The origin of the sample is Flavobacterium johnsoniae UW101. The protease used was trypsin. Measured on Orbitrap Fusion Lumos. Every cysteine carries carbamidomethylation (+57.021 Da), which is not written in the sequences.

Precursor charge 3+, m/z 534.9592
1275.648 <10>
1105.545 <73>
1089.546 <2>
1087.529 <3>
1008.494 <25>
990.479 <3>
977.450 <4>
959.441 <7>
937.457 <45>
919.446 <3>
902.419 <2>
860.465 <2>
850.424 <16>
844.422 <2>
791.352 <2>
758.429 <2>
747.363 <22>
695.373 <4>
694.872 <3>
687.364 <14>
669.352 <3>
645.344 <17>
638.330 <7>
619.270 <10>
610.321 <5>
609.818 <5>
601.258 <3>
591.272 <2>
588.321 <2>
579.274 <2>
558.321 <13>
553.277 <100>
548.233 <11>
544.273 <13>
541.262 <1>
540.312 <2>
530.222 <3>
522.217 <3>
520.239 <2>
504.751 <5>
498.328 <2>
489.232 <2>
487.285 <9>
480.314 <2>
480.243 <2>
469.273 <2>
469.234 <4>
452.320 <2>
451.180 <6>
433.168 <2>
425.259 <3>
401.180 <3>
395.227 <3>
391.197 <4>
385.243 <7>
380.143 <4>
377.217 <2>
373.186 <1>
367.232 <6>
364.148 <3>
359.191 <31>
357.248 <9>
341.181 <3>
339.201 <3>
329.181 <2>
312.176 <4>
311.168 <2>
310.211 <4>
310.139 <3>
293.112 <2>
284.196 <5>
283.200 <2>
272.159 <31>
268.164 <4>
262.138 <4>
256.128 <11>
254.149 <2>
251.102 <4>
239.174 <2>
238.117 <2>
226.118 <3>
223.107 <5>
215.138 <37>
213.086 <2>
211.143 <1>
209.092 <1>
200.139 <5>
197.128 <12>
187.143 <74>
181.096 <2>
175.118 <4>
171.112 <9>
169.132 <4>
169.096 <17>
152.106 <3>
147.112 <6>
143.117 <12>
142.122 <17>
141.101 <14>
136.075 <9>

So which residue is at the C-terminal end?
It is lysine (K).

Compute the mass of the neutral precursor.
A neutral mass of 1601.856 Da follows from (m/z − 1.00728) × 3.

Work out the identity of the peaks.
immonium Y at 136.08, int(PA-CO) at 141.10, int(IG-CO) at 143.12, y1 at 147.11, int(PA) at 169.10, int(IG) at 171.11, a2 at 187.14, b2-H2O at 197.13, int(AK) at 200.14, int(LP) at 211.14, int(PD) at 213.09, b2 at 215.14, int(SY-CO) at 223.11, int(PAS-H2O) at 238.12, int(SY) at 251.10, int(TIG-H2O) at 254.15, int(PAS) at 256.13, y2 at 262.14, int(GLP) at 268.16, int(TIG) at 272.16, int(IGL) at 284.20, int(YE) at 293.11, b3-H2O at 310.21, int(EAK-H2O) at 311.17, int(EAK) at 329.18, int(GLPA) at 339.20, y3-H2O at 341.18, a4 at 357.25, y3 at 359.19, int(YEA) at 364.15, b4-H2O at 367.23, int(SYE) at 380.14, b4 at 385.24, int(ASYE) at 451.18, y8^2+ at 469.23, y4-H2O at 469.27, b5-H2O at 480.31, y4 at 487.29, b5 at 498.33, y9^2+ at 504.75, y5-H2O at 540.31, y10-H2O^2+ at 544.27, int(PASYE) at 548.23, y10^2+ at 553.28, y5 at 558.32, y11^2+ at 609.82, y11^2+ 13C at 610.32, int(PASYEA) at 619.27, y12^2+ at 638.33, y6-H2O at 669.35, y6 at 687.36, y13^2+ at 694.87, y13^2+ 13C at 695.37, y7 at 850.42, y8-H2O at 919.45, y8 at 937.46, y9-H2O at 990.48, y9 at 1008.49, y10-H2O at 1087.53, y10 at 1105.55, y12 at 1275.65

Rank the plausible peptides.
ITIGLPASYEAKPDK
Probability: 99%